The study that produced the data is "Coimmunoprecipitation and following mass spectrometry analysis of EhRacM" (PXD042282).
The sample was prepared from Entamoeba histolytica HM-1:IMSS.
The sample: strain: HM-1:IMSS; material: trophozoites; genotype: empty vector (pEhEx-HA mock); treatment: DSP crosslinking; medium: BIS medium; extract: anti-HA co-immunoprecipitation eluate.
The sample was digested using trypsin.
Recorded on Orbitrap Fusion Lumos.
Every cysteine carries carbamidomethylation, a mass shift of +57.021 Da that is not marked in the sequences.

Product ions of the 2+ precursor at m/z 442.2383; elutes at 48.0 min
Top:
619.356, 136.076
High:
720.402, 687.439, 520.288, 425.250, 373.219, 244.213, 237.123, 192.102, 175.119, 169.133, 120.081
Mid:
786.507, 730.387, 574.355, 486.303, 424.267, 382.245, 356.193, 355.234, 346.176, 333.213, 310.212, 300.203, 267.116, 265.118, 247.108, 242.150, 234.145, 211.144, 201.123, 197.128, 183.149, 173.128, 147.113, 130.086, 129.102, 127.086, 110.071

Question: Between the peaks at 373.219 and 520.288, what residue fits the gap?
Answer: A residue mass of 147.068, that of phenylalanine (F), matches the observed gap of 147.069.

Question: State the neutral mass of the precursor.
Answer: It is 882.462 Da, since (m/z − 1.00728) × 2 gives that value.

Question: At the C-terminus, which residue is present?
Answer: R = arginine.

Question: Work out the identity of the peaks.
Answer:
mz,ion
175.119,y1
373.219,y3
520.288,y4
619.356,y5
720.402,y6
265.118,b2
356.193,y3-NH3
247.108,b2-H2O
346.176,b3-H2O
237.123,a2
173.128,int. TV-CO
201.123,int. TV
120.081,immonium F
136.076,immonium Y

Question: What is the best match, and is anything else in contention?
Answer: YTVFPTR
ID confidence: secure, 99%

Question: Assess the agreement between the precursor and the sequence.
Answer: By calculation the m/z is 442.2373, which means an error of +2.4 ppm.

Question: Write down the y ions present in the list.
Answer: y1, y3, y4, y5 and y6.

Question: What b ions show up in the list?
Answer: b2.

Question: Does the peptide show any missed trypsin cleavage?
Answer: Count: 0.